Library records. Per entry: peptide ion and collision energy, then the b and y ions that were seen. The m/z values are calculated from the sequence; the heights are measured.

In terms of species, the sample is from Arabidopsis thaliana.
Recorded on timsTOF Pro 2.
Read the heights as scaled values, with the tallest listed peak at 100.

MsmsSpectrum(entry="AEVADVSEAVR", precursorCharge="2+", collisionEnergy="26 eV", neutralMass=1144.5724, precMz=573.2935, mz_array=np.array([300.155, 371.193, 474.267, 486.219, 561.299, 660.367, 775.394, 846.432, 945.500]), intensity_array=np.array([80, 70, 76, 100, 79, 49, 74, 81, 70]), label=["b3", "b4", "y4", "b5", "y5", "y6", "y7", "y8", "y9"])

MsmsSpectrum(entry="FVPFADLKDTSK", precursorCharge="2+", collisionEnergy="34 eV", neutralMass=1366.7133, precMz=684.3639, mz_array=np.array([335.193, 450.219, 562.302, 578.314, 877.463, 1024.531, 1033.535, 1121.584]), intensity_array=np.array([90, 30, 100, 44, 56, 29, 20, 45]), label=["y3", "y4", "b5", "y5", "y8", "y9", "b9", "y10"])

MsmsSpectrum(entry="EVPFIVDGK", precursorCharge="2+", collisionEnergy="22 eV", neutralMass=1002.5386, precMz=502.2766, mz_array=np.array([229.118, 319.161, 418.230, 531.314, 678.382, 685.392, 775.435]), intensity_array=np.array([68, 53, 67, 100, 39, 46, 53]), label=["b2", "y3", "y4", "y5", "y6", "b6", "y7"])

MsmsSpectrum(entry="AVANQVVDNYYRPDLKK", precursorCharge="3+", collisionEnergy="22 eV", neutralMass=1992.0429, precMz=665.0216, mz_array=np.array([656.338, 682.388, 705.872, 755.407, 876.457, 911.976, 1410.738]), intensity_array=np.array([100, 36, 67, 63, 30, 66, 18]), label=["y10++", "b7", "y11++", "y12++", "y14++", "y15++", "y11"])

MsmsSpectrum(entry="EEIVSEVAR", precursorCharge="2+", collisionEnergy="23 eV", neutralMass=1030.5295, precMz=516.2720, mz_array=np.array([246.156, 345.224, 372.177, 474.267, 561.299, 660.367, 773.452, 902.494]), intensity_array=np.array([94, 47, 35, 47, 80, 100, 26, 19]), label=["y2", "y3", "b3", "y4", "y5", "y6", "y7", "y8"])

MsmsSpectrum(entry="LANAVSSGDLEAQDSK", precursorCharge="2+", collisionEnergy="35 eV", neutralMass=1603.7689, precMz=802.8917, mz_array=np.array([299.171, 349.172, 370.208, 469.277, 548.267, 556.309, 643.341, 677.310, 790.394, 905.421, 928.473, 962.443, 1049.475, 1136.507, 1235.575, 1306.612, 1458.671]), intensity_array=np.array([77, 50, 60, 54, 52, 13, 59, 100, 55, 28, 54, 36, 72, 79, 17, 6, 47]), label=["b3", "y3", "b4", "b5", "y5", "b6", "b7", "y6", "y7", "y8", "b10", "y9", "y10", "y11", "y12", "y13", "b15"])

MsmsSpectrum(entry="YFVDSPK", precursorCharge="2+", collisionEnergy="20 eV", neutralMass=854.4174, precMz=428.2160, mz_array=np.array([244.166, 331.198, 446.225, 525.234, 545.293, 692.361]), intensity_array=np.array([64, 15, 34, 44, 40, 100]), label=["y2", "y3", "y4", "b4", "y5", "y6"])

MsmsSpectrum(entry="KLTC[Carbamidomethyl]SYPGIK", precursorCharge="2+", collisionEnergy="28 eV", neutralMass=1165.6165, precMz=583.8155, mz_array=np.array([414.271, 590.297, 664.366, 753.360, 824.397, 907.434, 925.445, 1038.529]), intensity_array=np.array([27, 70, 84, 80, 21, 100, 46, 18]), label=["y4", "b5", "y6", "b6", "y7", "b8", "y8", "y9"])

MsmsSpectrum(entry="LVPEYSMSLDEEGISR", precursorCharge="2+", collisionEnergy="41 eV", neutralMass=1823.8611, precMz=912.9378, mz_array=np.array([375.235, 432.257, 561.299, 690.342, 918.453, 1005.485, 1136.525, 1223.557, 1612.716]), intensity_array=np.array([46, 100, 55, 43, 14, 34, 38, 21, 22]), label=["y3", "y4", "y5", "y6", "y8", "y9", "y10", "y11", "y14"])

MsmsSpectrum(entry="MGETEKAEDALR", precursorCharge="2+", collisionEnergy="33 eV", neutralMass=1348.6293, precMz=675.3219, mz_array=np.array([474.267, 603.310, 674.347, 676.297, 802.442, 931.484, 991.404, 1032.532, 1218.596]), intensity_array=np.array([100, 53, 91, 63, 73, 44, 71, 10, 14]), label=["y4", "y5", "y6", "b6", "y7", "y8", "b9", "y9", "y11"])